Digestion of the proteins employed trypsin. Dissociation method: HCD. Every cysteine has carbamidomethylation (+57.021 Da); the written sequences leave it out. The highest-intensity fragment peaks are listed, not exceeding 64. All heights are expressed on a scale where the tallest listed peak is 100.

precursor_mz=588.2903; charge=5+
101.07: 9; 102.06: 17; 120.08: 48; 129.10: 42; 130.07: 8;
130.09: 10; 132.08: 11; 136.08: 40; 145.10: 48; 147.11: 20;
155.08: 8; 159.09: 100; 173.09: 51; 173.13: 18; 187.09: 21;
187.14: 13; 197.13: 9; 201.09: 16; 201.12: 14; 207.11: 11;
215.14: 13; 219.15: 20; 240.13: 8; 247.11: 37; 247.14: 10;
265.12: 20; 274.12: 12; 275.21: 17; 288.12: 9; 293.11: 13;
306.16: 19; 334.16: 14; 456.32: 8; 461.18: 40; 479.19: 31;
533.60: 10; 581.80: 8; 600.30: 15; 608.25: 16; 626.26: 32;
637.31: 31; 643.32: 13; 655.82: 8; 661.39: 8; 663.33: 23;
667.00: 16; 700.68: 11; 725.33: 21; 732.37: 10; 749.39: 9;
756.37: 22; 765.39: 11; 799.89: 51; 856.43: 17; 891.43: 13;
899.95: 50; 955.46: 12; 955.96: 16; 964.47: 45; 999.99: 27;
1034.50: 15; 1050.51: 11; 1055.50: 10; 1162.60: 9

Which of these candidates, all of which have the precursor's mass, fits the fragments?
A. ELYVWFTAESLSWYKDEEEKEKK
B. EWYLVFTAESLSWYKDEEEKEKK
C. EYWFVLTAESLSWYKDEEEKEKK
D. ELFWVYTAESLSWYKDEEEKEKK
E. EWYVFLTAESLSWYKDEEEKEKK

Best fit: C
b and y ions with a match: 19 for A, 20 for B, 23 for C, 19 for D and 21 for E.

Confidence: 0.99
Peak assignments: 102.06 a1, 120.08 F immonium, 129.10 y1-H2O, 130.09 y1-NH3, 136.08 Y immonium, 145.10 internal TA-CO, 147.11 y1, 155.08 internal TA-H2O, 159.09 W immonium, 173.09 internal TA, 173.13 internal SL-CO, 187.14 internal LT-CO, 197.13 internal LT-H2O, 201.09 internal AE, 201.12 internal SL, 215.14 internal LT, 219.15 internal FV-CO, 247.14 internal FV, 265.12 a2, 274.12 internal SW, 275.21 y2, 288.12 internal AES, 293.11 b2, 306.16 internal WF-CO, 334.16 internal WF, 461.18 b3-H2O, 479.19 b3, 533.60 y12 3+, 581.80 y9 2+, 600.30 y14 3+, 608.25 b4-H2O, 626.26 b4, 643.32 y15 3+, 661.39 y5, 663.33 y10 2+, 667.00 y16 3+, 700.68 y17 3+, 725.33 b5, 756.37 y11 2+, 799.89 y12 2+, 856.43 y13 2+, 891.43 y14-NH3 2+, 899.95 y14 2+, 955.46 y15-H2O 2+, 955.96 y15-NH3 2+, 964.47 y15 2+, 999.99 y16 2+, 1034.50 y8, 1050.51 y17 2+, 1162.60 y9